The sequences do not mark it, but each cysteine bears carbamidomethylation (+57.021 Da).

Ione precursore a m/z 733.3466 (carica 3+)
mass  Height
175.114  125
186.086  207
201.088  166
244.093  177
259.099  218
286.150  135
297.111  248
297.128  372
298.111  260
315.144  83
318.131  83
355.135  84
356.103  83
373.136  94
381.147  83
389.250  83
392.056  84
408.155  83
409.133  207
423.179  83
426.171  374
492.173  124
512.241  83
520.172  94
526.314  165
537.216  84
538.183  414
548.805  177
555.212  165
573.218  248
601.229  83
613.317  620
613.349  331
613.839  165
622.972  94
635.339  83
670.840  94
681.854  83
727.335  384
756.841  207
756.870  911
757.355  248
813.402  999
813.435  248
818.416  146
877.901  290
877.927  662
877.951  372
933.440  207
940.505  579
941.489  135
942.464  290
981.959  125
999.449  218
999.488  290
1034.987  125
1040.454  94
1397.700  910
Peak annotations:
* 201.088 = b2
* 244.093 = int. NE
* 298.111 = b3-NH3
* 318.131 = int. ETS
* 373.136 = int. NEE
* 389.250 = y3
* 426.171 = b4-H2O
* 526.314 = y4
* 548.805 = y9^2+
* 555.212 = b5-H2O
* 573.218 = b5
* 613.317 = y10^2+
* 613.349 = y5
* 670.840 = y11^2+
* 727.335 = precursor-H2O^3+
* 756.841 = y13^2+
* 813.402 = y14^2+
* 877.927 = y15^2+
* 933.440 = y16-H2O^2+
* 940.505 = y8
* 942.464 = y16^2+
* 999.449 = y17^2+
* 1034.987 = y18^2+
* 1397.700 = y12
Top hit: EANEEIDGDERPETSHLTR (99%)
Modified residues: none; Chemical formula: C88H140N28O38; Monoisotopic mass: 2196.9883 Da; Precursor error: +13.5 ppm; Intensity explained: 55%; Cleavages seen: 14 of 18; Residues the ladder does not order: P12-T14, L17-R19

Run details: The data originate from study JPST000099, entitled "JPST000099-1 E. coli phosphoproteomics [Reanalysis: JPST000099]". The sample was prepared from Escherichia coli. Digestion was done with trypsin. The data come from TripleTOF 5600.